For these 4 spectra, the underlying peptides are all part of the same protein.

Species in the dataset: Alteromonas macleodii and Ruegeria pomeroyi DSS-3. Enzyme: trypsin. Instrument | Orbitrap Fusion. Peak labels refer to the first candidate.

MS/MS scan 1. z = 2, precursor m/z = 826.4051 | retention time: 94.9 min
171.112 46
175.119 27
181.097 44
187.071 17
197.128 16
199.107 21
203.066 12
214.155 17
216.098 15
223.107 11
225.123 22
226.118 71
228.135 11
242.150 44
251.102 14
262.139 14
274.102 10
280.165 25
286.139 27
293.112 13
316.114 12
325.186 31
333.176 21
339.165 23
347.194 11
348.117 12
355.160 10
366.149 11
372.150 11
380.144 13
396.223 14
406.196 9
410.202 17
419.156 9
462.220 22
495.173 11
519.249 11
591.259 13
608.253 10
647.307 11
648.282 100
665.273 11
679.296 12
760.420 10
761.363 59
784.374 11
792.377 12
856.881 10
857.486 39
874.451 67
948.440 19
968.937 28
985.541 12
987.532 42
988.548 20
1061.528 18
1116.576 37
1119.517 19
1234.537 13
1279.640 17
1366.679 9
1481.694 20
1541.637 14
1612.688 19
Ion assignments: 262.139 (y2); 333.176 (y3); 462.220 (y4); 591.259 (y5); 648.282 (y6); 761.363 (y7); 874.451 (y8); 987.532 (y9); 1116.576 (y10); 1279.640 (y11); 1366.679 (y12); 1481.694 (y13); 171.112 (b2); 286.139 (b3); 665.273 (b6); 355.160 (b4-18); 274.102 (int. ADS); 316.114 (int. GEE); 380.144 (int. SYE); 406.196 (int. YEI); 495.173 (int. DSYE)
Putative peptide: VADSYEILIGEEADK, near certain, 99%

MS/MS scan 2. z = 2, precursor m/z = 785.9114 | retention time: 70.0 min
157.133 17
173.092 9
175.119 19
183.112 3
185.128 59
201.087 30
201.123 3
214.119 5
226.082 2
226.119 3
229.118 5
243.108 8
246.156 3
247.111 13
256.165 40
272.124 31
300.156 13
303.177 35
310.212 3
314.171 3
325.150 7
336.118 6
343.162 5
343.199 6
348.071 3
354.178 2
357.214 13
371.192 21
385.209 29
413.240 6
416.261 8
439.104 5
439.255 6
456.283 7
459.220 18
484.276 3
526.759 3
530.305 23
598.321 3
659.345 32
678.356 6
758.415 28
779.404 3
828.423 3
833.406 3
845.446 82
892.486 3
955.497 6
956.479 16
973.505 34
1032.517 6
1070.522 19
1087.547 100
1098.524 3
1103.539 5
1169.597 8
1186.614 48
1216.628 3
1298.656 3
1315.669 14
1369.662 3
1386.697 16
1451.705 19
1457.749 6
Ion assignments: 175.119 (y1); 246.156 (y2); 303.177 (y3); 416.261 (y4); 530.305 (y5); 659.345 (y6); 758.415 (y7); 845.446 (y8); 973.505 (y9); 1087.547 (y10); 1186.614 (y11); 1315.669 (y12); 1386.697 (y13); 185.128 (b2); 256.165 (b3); 385.209 (b4); 484.276 (b5); 598.321 (b6); 828.423 (y8-17); 955.497 (y9-18); 956.479 (y9-17); 1070.522 (y10-17); 1169.597 (y11-17); 1369.662 (y13-17); 157.133 (a2); 357.214 (a4); 456.283 (a5); 173.092 (int. AE-28); 201.087 (int. AE); 201.123 (int. EV-28); 214.119 (int. VN); 229.118 (int. EV); 243.108 (int. NQ); 272.124 (int. AAE); 300.156 (int. AEV); 325.150 (int. EVN-18); 343.162 (int. EVN); 371.192 (int. AAEV)
Putative peptide: IAAEVNQSVENIGAR, near certain, 99%

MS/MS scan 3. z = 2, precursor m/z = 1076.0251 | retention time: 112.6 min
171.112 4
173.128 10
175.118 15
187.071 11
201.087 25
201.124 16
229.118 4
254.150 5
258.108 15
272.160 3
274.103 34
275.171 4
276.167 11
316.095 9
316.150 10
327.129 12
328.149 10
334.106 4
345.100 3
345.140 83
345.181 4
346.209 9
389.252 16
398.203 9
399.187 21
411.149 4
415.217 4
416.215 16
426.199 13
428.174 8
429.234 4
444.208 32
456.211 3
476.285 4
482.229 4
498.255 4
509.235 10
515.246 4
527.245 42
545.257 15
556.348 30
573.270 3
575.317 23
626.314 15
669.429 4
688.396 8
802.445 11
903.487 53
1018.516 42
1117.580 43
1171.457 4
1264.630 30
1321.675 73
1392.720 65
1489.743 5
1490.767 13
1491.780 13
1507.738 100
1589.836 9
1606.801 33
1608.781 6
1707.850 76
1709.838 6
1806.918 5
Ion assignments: 175.118 (y1); 276.167 (y2); 389.252 (y3); 575.317 (y5); 688.396 (y6); 802.445 (y7); 903.487 (y8); 1018.516 (y9); 1117.580 (y10); 1321.675 (y12); 1392.720 (y13); 1507.738 (y14); 1606.801 (y15); 1707.850 (y16); 1806.918 (y17); 274.103 (b3); 345.140 (b4); 444.208 (b5); 545.257 (b6); 1489.743 (y14-18); 327.129 (b4-18); 426.199 (b5-18); 527.245 (b6-18); 626.314 (b7-18); 416.215 (a5); 171.112 (int. AV); 173.128 (int. VT-28); 187.071 (int. GE); 201.087 (int. EA); 201.124 (int. VT); 254.150 (int. AVT-18); 258.108 (int. GEA); 272.160 (int. AVT); 316.150 (int. TVD); 415.217 (int. VTVD)
Putative peptide: SGEAVTVDAGFVDTNLGELTR, very likely, 90%

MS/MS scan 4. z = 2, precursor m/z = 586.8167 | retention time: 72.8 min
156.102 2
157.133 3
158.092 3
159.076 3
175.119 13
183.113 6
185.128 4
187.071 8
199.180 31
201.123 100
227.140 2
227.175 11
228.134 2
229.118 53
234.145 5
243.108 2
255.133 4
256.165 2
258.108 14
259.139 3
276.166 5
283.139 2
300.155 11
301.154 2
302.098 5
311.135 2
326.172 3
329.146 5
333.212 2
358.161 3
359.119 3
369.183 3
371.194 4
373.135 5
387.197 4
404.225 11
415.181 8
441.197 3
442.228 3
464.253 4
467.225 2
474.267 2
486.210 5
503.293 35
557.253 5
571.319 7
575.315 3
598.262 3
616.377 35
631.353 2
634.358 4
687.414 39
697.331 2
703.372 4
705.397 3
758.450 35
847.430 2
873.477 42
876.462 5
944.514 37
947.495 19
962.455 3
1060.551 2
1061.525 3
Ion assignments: 175.119 (y1); 276.166 (y2); 404.225 (y3); 503.293 (y4); 616.377 (y5); 687.414 (y6); 758.450 (y7); 873.477 (y8); 944.514 (y9); 229.118 (b2); 300.155 (b3); 415.181 (b4); 557.253 (b6); 158.092 (y1-17); 259.139 (y2-17); 387.197 (y3-17); 464.253 (y9-17^2+); 201.123 (a2); 157.133 (int. LA-28); 159.076 (int. AD-28); 185.128 (int. LA); 187.071 (int. AD); 228.134 (int. VQ); 256.165 (int. AAI); 258.108 (int. ADA); 329.146 (int. ADAA); 371.194 (int. LADA)
Putative peptide: DLADAAIVQTR, near certain, 99%

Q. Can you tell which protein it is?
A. ATP-dependent protease ATPase subunit HslU (hslU, Q5LLP0, Ruegeria pomeroyi).

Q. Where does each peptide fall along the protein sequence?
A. DLADAAIVQTR (102-112), VADSYEILIGEEADK (210-224), IAAEVNQSVENIGAR (371-385), SGEAVTVDAGFVDTNLGELTR (406-426).

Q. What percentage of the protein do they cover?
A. They account for 62 of the protein's 435 residues (14%).